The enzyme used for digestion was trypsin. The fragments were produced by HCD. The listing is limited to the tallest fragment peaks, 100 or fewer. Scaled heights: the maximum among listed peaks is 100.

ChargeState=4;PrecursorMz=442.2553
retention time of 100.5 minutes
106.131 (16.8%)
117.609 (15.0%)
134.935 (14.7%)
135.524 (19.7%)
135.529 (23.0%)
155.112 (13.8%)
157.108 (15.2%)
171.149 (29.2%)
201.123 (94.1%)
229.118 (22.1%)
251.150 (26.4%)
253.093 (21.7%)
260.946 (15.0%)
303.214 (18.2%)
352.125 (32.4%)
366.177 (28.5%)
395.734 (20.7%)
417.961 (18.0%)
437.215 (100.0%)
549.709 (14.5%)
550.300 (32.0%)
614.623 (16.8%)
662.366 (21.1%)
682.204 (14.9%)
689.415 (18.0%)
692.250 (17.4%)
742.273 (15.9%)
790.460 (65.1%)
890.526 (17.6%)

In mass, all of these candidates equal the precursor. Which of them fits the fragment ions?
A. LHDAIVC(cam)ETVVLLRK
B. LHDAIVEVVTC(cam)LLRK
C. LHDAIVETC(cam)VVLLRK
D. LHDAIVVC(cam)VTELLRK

B
Matches among the b and y ions: 5 for A, 8 for B, 5 for C and 5 for D.

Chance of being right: 99%
Ion assignments:
ion	m/z
b2	251.15
y2	303.21
b3	366.18
y6++	395.73
b4	437.22
b5	550.30
y5	689.42
y6	790.46